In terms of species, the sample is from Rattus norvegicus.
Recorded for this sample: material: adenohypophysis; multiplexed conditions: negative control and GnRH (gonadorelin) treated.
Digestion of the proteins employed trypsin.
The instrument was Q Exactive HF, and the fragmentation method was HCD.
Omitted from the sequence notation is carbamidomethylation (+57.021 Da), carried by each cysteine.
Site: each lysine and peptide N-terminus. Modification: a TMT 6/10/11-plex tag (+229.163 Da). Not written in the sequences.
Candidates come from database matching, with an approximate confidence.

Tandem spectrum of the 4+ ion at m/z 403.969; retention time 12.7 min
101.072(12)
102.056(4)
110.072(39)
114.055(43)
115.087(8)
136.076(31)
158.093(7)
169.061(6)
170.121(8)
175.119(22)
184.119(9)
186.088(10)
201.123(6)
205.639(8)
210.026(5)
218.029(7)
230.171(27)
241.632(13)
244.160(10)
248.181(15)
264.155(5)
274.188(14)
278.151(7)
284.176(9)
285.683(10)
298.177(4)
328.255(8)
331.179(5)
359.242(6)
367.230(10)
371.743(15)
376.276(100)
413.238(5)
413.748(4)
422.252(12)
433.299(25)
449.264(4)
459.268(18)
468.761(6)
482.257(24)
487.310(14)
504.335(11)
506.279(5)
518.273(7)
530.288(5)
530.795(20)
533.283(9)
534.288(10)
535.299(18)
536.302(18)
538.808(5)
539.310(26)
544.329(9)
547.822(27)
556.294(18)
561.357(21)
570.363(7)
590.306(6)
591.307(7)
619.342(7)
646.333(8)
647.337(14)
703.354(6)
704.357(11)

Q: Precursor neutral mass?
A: First m/z − 1.00728, then × 4: 1611.847 Da.

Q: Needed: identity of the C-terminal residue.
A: Lysine, K.

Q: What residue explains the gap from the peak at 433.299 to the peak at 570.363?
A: A residue mass of 137.059, that of histidine (H), matches the observed gap of 137.064.

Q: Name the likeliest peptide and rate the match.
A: HDLETAM(+15.99)HGK (0.99)

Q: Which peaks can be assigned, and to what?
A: y1 (376.276) | H immonium (110.072) | intact tag (230.171) | y2 (433.299) | b2 (482.257) | b2 2+ (241.632) | y3 2+ (285.683) | b1 (367.230) | b1 2+ (184.119) | y3 (570.363) | E immonium (102.056) | b3 2+ (298.177)

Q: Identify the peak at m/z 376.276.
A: The annotation at m/z 376.276 is y1, which stands for the last residue (K), charge 1+.

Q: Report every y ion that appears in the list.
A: y1, y2 and y3.

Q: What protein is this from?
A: CAP-Gly domain-containing linker protein 2 (Clip2, O55156), residues 672 to 681.